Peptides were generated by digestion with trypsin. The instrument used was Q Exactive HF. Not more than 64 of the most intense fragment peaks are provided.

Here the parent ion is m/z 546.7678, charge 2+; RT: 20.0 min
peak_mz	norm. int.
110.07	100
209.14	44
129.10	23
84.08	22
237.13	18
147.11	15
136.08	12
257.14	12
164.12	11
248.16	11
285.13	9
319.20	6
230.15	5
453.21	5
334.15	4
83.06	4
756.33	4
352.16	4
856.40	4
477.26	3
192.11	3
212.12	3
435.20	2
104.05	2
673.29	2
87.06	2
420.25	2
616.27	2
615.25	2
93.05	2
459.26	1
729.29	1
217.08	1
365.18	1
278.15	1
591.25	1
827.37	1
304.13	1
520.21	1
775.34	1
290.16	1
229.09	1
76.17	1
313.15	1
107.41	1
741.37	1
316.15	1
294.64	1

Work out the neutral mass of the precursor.
Mass (neutral) 1091.521 Da, computed as (m/z − 1.00728) × 2.

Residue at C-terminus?
It is lysine (K).

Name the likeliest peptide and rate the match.
HVDTYGTATK
ID confidence: 99%

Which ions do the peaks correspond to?
147.11 → y1 +K
248.16 → y2 +T
319.20 → y3 +A
420.25 → y4 +T
477.26 → y5 +G
856.40 → y8 +DTY
237.13 → b2 +HV
352.16 → b3 +D
453.21 → b4 +T
616.27 → b5 +Y
673.29 → b6 +G
129.10 → y1-H2O
230.15 → y2-H2O
459.26 → y5-H2O
334.15 → b3-H2O
435.20 → b4-H2O
756.33 → b7-H2O
827.37 → b8-H2O
209.14 → a2
217.08 → internal DT
316.15 → internal VDT
84.08 → immonium K-NH3
110.07 → immonium H
136.08 → immonium Y

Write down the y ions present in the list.
y1, y2, y3, y4, y5 and y8.

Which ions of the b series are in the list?
b2, b3, b4, b5 and b6.